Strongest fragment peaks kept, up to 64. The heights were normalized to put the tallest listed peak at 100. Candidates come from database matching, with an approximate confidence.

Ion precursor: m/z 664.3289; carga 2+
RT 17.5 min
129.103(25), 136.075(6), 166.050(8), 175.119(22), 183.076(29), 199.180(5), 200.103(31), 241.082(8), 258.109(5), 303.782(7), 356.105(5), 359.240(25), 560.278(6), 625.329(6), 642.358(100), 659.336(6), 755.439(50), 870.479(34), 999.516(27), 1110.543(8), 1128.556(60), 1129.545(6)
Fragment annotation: 175.119 y1; 359.240 y3; 642.358 y6; 755.439 y7; 870.479 y8; 999.516 y9; 1128.556 y10; 200.103 b2; 625.329 y6-NH3; 1110.543 y10-H2O; 183.076 b2-NH3; 258.109 internal QE
Ranked matches:
  AQEEDLPADALR (secure)
Calculated monoisotopic mass: 1326.6416 Da | Precursor mass error: +1.3 ppm | Intensity explained: 83% | Backbone bonds with an ion: 7 of 11 | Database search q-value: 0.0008 | From protein: Ribosomal RNA small subunit methyltransferase I (rsmI, P67088) | Organism: Escherichia coli | Observed mass: 1326.643 Da | Stretches of unproven order: A1-Q2, P7-D9, A10-L11

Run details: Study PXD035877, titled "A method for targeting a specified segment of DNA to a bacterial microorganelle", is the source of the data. The sample material stems from Escherichia coli. The proteins were cleaved with trypsin. The fragments were produced by HCD.